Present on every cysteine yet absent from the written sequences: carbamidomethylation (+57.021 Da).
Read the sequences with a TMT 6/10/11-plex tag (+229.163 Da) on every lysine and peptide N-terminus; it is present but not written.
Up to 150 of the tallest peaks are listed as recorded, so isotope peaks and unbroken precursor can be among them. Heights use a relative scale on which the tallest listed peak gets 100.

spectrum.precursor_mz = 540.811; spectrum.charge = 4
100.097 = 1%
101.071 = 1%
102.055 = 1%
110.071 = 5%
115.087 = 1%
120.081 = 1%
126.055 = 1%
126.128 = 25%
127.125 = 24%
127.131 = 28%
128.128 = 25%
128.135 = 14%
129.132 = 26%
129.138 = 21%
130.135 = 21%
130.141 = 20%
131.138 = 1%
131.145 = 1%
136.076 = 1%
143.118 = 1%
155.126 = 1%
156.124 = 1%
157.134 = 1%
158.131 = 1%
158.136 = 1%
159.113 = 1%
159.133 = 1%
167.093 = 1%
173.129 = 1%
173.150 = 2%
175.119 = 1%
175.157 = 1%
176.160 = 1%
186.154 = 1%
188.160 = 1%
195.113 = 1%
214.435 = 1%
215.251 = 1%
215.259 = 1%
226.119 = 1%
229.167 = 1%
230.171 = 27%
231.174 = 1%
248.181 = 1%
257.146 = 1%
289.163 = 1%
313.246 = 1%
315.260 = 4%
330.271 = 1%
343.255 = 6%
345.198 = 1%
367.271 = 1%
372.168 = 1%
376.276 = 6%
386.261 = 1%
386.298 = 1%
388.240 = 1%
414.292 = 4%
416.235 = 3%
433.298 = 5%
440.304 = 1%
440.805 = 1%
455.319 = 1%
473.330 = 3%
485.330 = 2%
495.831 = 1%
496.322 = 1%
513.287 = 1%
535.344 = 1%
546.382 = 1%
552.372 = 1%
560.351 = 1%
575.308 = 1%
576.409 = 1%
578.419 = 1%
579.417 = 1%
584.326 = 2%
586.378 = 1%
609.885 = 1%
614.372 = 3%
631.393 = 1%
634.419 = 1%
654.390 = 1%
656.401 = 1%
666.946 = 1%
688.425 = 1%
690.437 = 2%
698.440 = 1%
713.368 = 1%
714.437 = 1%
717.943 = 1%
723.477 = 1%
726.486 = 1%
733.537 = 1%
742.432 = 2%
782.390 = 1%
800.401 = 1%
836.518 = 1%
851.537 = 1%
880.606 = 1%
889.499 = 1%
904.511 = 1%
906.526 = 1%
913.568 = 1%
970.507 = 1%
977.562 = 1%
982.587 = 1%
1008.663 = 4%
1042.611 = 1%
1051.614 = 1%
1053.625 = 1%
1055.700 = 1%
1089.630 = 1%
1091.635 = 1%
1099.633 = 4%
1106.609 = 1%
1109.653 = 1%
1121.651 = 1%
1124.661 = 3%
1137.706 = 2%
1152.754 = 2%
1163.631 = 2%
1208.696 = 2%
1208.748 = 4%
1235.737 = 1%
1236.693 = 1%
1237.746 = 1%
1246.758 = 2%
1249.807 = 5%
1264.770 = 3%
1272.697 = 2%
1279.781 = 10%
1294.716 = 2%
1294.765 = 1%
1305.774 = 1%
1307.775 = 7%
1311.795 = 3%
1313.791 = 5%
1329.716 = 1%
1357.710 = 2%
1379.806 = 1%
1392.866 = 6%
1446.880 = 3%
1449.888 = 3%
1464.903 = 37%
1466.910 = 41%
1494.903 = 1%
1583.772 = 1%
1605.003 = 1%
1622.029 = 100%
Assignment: M[Oxidation]GWKEGHGLGSLGK (prob. 90%)
Calculated mass: 2159.2130 Da; Share of listed intensity explained: 44%; Backbone bonds with an ion: 8 of 13; Species: Homo sapiens; Neutral mass: 2159.215 Da
Annotation:
102.055 imm. E
110.071 imm. H
126.128 tag reporter
127.125 tag reporter
127.131 tag reporter
128.128 tag reporter
128.135 tag reporter
129.132 tag reporter
129.138 tag reporter
130.135 tag reporter
130.141 tag reporter
131.138 tag reporter
131.145 tag reporter
230.171 tag ion
231.174 tag ion iso1
376.276 y1
433.298 y2
546.382 y3
690.437 y5
913.568 b4-CH4SO
977.562 b4
1042.611 b5-CH4SO
1099.633 b6-CH4SO
1106.609 b5
1163.631 b6
1236.693 b7-CH4SO
1329.716 a8
1357.710 b8

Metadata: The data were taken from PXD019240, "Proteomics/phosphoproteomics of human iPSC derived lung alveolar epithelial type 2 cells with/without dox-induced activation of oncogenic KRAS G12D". The biological source of the sample is Homo sapiens. Recorded for this sample: strain: iPSC line with NKX2-1 GFP and SFTPC tdTomato reporters; material: iPSC-derived alveolar epithelial type 2 cells; genotype: doxycycline-inducible KRAS G12D in AAVS1; extract: whole proteome; tmt mix: doxycycline vs vehicle. Peptides were produced with trypsin as the protease. Run on Q Exactive HF-X. Peaks come from MaxQuant's processed lists, in which most multiply charged fragments are given as 1+.